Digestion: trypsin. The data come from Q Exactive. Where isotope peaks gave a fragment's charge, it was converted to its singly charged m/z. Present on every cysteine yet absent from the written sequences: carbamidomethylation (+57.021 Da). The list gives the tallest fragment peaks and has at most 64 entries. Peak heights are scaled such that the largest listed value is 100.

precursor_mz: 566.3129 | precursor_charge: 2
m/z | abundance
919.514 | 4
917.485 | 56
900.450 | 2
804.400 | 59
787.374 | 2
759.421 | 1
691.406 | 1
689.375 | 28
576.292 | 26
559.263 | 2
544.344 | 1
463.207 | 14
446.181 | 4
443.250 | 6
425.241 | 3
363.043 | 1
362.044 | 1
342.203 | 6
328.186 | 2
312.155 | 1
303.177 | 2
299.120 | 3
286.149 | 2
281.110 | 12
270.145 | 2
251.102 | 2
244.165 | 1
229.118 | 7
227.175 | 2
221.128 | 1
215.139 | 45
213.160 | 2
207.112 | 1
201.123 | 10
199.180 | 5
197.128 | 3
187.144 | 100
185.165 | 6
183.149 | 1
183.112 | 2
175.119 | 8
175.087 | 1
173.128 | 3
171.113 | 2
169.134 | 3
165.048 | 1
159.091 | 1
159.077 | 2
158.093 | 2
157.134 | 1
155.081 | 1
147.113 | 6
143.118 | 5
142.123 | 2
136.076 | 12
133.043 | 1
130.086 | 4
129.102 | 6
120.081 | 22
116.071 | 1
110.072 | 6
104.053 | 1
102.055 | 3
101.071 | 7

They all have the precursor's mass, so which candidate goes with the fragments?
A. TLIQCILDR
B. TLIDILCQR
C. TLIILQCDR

(B)
Tally of matched b and y ions: 4 for A, 9 for B and 4 for C.

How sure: very strong, 99%
Fragment matches:
y1: 175.119
y2: 303.177
y3: 463.207
y4: 576.292
y5: 689.375
y6: 804.400
y7: 917.485
b2: 215.139
b4: 443.250
y1-NH3: 158.093
y2-NH3: 286.149
y3-NH3: 446.181
y4-NH3: 559.263
y6-NH3: 787.374
b2-H2O: 197.128
b4-H2O: 425.241
a2: 187.144
internal LI-CO: 199.180
internal ID-CO: 201.123
internal LI: 227.175
internal ID: 229.118
internal LID: 342.203
imm Q: 101.071
imm C(cam): 133.043